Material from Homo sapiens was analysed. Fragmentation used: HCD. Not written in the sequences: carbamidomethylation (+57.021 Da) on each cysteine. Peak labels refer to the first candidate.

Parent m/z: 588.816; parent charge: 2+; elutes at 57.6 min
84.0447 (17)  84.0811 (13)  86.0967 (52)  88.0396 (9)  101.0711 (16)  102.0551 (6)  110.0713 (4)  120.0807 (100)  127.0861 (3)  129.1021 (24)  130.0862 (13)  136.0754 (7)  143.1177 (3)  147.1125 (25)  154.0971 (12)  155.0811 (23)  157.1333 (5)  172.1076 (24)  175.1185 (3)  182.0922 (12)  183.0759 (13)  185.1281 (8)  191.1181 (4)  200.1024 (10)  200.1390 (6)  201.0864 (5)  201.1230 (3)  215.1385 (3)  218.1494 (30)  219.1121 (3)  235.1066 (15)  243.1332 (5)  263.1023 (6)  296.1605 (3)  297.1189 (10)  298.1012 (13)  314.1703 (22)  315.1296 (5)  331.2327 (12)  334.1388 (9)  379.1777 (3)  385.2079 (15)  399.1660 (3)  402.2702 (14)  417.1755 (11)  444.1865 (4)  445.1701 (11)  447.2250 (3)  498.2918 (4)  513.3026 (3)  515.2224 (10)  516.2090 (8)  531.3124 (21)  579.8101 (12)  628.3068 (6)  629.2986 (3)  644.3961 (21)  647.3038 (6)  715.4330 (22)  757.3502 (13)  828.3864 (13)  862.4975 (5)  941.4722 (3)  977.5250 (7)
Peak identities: imm(E-H2O) 84.0447, imm(K-NH3) 84.0811, imm(L/I) 86.0967, imm(D) 88.0396, a1 101.0711, imm(E) 102.0551, imm(F) 120.0807, y1-H2O 129.1021, y1-NH3 130.0862, y1 147.1125, internal AI-CO 157.1333, a2 172.1076, b2-H2O 182.0922, b2-NH3 183.0759, internal AI 185.1281, internal FA-CO 191.1181, b2 200.1024, y2-H2O 200.1390, internal EA 201.0864, y2-NH3 201.1230, internal IE-CO 215.1385, y2 218.1494, internal FA 219.1121, internal DF-CO 235.1066, internal IE 243.1332, internal DF 263.1023, internal AIE-H2O 296.1605, b3-H2O 297.1189, b3-NH3 298.1012, internal AIE 314.1703, b3 315.1296, y3 331.2327, internal ADF 334.1388, internal AIEA 385.2079, y4 402.2702, b4-H2O 444.1865, b4-NH3 445.1701, internal DFAI 447.2250, y5-H2O 513.3026, b5-H2O 515.2224, b5-NH3 516.2090, y5 531.3124, precursor-H2O++ 579.8101, b6-H2O 628.3068, y6 644.3961, y7 715.4330, b7-H2O 757.3502, b8-H2O 828.3864, y8 862.4975, b9-H2O 941.4722, y9 977.5250
Possible peptides:
* QADFAIEALAK, 50%
* QADFALEALAK, 50%
These differ only by I and L, which have the same mass.